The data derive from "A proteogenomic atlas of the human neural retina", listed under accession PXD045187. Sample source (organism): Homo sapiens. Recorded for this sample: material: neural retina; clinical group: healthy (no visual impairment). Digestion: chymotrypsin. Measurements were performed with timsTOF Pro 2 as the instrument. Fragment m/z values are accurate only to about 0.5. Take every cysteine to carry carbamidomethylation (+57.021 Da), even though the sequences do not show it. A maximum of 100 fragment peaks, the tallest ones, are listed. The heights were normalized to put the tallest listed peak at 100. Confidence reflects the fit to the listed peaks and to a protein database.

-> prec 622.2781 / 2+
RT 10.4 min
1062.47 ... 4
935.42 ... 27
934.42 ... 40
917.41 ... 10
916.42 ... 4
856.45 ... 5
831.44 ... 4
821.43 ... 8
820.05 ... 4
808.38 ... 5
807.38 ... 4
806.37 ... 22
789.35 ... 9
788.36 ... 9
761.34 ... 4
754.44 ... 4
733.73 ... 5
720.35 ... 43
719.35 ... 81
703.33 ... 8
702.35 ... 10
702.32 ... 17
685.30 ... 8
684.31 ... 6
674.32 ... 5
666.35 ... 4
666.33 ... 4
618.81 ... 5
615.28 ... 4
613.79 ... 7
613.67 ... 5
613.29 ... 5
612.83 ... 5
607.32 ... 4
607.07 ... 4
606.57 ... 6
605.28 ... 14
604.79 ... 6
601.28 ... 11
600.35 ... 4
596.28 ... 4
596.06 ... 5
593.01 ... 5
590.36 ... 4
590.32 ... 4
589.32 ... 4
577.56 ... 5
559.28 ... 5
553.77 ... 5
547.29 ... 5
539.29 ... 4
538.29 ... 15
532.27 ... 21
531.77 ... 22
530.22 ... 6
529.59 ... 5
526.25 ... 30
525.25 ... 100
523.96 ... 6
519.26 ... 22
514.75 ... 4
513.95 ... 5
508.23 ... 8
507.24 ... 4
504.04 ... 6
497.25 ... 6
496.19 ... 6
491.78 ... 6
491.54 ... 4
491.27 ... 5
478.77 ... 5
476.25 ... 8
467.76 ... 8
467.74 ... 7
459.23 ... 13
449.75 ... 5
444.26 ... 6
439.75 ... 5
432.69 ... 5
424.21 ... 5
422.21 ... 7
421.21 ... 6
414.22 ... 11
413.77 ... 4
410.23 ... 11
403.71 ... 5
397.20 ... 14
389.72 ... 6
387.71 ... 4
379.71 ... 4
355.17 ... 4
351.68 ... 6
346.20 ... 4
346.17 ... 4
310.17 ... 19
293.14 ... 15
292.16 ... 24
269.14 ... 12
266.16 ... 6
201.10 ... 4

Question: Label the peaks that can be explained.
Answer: 310.17 (y2) | 719.35 (y6) | 269.14 (b2) | 397.20 (b3) | 806.37 (b7) | 934.42 (b8) | 467.76 (b8²⁺) | 1062.47 (b9) | 531.77 (b9²⁺) | 292.16 (y2-H2O) | 421.21 (y3-NH3) | 788.36 (b7-H2O) | 789.35 (b7-NH3) | 916.42 (b8-H2O) | 917.41 (b8-NH3) | 508.23 (b4-NH3 or y4-NH3) | 525.25 (y4 or b4) | 605.28 (b5-NH3 or y5-NH3) | 702.32 (b6-NH3 or y6-NH3) | 720.35 (y6+i) | 807.38 (b7+i) | 935.42 (b8+i)

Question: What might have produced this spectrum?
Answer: MHQQPPSQQY
Probability correct: 99%

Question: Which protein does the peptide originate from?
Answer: Protein SSXT (SS18, Q15532), residues 206 to 215.

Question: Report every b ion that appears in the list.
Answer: b2, b3, b7, b8 and b9.

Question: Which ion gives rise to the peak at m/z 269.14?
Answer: For m/z 269.14, the assignment is b2: the first 2 residues (MH), charge 1+.

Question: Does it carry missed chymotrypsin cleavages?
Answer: None.